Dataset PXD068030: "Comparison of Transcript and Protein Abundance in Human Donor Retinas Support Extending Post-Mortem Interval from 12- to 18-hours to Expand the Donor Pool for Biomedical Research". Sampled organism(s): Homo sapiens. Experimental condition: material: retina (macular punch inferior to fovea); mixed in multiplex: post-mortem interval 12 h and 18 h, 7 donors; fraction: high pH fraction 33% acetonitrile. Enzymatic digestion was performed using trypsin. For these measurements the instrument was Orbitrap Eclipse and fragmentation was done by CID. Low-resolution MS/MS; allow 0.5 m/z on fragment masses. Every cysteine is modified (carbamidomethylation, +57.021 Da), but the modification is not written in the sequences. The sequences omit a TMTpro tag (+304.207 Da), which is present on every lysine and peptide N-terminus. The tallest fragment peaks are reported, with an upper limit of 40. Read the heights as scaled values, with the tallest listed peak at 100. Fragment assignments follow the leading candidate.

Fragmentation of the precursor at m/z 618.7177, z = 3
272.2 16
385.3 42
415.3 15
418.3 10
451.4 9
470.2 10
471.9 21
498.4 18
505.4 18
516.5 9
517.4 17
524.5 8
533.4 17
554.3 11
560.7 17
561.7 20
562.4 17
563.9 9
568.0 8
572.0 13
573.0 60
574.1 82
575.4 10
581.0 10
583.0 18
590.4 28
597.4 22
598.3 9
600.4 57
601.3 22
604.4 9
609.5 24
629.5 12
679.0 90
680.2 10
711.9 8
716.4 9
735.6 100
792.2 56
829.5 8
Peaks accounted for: {"b12 2+": 735.6, "b11 2+": 679.0, "b9 2+": 573.0, "b13 2+": 792.2, "y3": 385.3, "y5": 597.4, "b7 2+": 471.9, "y4": 498.4, "y2": 272.2, "b10 2+": 629.5, "y5 iso1": 598.3, "b9-H2O 2+": 563.9, "b5": 716.4, "b6": 829.5}
Top hit: SGPGLLIDSLVLLPR
Est. probability: 0.90
Modified residues: only the fixed ones
Precursor error: +0.1 ppm
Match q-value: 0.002
From protein: Laminin subunit beta-2 (LAMB2, P55268)
Position in protein: 709-723
Residues whose order the peaks leave open: S1-L5, D8-S9, P14-R15